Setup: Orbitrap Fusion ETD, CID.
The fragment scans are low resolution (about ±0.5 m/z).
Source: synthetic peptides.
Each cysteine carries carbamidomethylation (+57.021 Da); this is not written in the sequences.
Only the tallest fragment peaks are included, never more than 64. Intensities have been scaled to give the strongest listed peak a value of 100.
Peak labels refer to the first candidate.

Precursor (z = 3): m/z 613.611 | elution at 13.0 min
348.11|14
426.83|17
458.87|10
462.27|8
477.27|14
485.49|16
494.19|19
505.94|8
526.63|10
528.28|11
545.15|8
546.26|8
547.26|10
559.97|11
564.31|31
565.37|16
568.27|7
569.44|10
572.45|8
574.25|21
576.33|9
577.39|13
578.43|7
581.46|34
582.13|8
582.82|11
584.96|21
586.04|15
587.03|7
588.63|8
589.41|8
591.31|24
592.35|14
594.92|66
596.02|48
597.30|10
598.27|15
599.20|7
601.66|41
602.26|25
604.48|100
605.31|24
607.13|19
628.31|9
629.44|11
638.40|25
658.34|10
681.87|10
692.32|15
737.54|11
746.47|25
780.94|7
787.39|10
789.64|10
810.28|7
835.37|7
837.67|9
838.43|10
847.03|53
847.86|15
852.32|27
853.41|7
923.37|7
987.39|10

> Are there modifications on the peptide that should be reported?
No, none.

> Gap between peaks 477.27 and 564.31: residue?
That is a gap of 87.04, so it matches serine (S) (residue mass 87.03).

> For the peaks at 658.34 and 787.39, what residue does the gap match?
Peak-to-peak difference 129.05; matches glutamate (E), residue mass 129.04.

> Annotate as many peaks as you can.
348.11 (y3), 477.27 (y4), 564.31 (y5), 692.32 (y6), 852.32 (y7), 923.37 (y8), 462.27 (y8^2), 591.31 (y10^2), 545.15 (b5), 658.34 (b6), 787.39 (b7), 458.87 (b8^2), 987.39 (b9), 494.19 (b9^2), 574.25 (b10^2), 638.40 (b11^2), 681.87 (b12^2), 746.47 (b13^2), 847.03 (b15^2), 546.26 (y5-H2O), 547.26 (y5-NH3), 835.37 (y7-NH3), 528.28 (b5-NH3), 780.94 (b14-H2O^2), 853.41 (y7 M+1)

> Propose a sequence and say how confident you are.
#1 KQNSSIEEACQSESNK | almost certain

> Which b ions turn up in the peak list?
b5, b6, b7, b8, b9, b10, b11, b12, b13 and b15.